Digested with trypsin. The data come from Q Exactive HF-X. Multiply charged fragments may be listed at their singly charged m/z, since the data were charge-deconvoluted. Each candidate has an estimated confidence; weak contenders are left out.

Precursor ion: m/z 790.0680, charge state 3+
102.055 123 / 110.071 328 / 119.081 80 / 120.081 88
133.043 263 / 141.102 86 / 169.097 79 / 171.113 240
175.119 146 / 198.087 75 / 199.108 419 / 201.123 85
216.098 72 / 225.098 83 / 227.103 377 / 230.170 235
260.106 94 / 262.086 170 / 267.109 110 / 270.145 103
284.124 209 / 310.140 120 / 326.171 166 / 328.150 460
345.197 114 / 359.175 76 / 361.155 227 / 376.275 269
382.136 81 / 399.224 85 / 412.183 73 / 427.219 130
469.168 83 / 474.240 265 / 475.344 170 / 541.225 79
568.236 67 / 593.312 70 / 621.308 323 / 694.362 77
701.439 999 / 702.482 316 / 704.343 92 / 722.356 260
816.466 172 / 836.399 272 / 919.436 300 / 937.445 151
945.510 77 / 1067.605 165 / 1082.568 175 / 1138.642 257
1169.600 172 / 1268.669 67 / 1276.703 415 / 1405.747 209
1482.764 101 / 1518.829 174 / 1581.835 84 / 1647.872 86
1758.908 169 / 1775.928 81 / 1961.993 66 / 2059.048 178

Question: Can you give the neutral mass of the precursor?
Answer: Take the m/z, subtract 1.00728, multiply what remains by 3, and you get 2367.182 Da.

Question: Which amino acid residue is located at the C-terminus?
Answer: K, that is, lysine.

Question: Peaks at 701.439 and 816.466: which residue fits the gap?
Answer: The interval measures 115.027 and matches aspartate (D), residue mass 115.027.

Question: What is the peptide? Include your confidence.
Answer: TPEVTC[Carbamidomethyl]VVVDVSHEDPEVK[TMT6plex]
Chance of being right: 0.99

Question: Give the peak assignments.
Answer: Imm-E 102.055, Imm-H 110.071, Imm-C(cam) 133.043, a2 171.113, b2 199.108, whole tag 230.170, b3-H2O 310.140, internal PEV 326.171, b3 328.150, internal C[Carbamidomethyl]VV 359.175, internal VTC[Carbamidomethyl] 361.155, y1 376.275, internal HED 382.136, a4 399.224, b4 427.219, internal SHED 469.168, y2 475.344, y4 701.439, y5 816.466, y6 945.510, y7 1082.568, y8 1169.600, y9 1268.669, y11 1482.764, y12 1581.835

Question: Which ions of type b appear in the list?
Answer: b2, b3 and b4.

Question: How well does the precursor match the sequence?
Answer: Taking 790.0683 as the calculated m/z, the error equals -0.4 ppm.